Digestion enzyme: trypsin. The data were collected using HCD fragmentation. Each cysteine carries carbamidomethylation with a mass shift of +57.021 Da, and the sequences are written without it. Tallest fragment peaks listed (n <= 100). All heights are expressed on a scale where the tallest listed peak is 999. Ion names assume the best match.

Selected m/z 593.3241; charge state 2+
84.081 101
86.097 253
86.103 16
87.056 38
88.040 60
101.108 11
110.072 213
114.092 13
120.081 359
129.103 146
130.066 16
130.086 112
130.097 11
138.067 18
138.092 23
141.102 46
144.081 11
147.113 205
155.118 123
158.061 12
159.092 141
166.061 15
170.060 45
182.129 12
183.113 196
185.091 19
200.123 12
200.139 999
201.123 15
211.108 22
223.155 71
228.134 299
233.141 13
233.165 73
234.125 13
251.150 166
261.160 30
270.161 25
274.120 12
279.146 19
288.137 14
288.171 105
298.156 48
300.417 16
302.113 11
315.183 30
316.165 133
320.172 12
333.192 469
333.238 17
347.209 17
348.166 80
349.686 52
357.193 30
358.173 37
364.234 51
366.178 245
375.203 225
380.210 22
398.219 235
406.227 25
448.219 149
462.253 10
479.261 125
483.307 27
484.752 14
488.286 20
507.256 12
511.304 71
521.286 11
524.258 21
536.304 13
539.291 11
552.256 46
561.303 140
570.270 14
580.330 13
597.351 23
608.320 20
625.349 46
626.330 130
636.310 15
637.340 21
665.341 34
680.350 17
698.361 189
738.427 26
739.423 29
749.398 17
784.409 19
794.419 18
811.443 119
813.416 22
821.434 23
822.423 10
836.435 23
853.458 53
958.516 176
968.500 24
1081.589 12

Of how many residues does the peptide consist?
The peptide has 10 residues.

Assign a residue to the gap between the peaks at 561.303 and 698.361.
Measured gap 137.058 versus residue mass 137.059: a match to histidine (H).

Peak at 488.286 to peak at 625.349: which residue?
The separation is 137.063, consistent with histidine (H) at residue mass 137.059.

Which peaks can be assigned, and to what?
147.11 = y1 | 488.29 = y4 | 625.35 = y5 | 811.44 = y7 | 406.23 = y7^2 | 958.52 = y8 | 228.13 = b2 | 375.20 = b3 | 561.30 = b5 | 698.36 = b6 | 349.69 = b6^2 | 129.10 = y1-H2O | 130.09 = y1-NH3 | 608.32 = y5-NH3 | 794.42 = y7-NH3 | 211.11 = b2-NH3 | 357.19 = b3-H2O | 358.17 = b3-NH3 | 680.35 = b6-H2O | 200.14 = a2 | 347.21 = a3 | 448.22 = internal NFVS | 84.08 = K-NH3 immonium | 86.10 = L/I immonium | 87.06 = N immonium | 101.11 = K immonium | 110.07 = H immonium | 120.08 = F immonium

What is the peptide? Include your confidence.
LNFVSHVNQK
Estimated confidence: very likely

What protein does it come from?
Protein qua-1 (qua-1, G5EC21, Caenorhabditis elegans), residues 73 to 82.

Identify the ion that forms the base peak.
The peak at m/z 200.139 is the ion a2, which here means the first 2 residues (LN), charge 1+, minus CO.

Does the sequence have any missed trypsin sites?
Zero.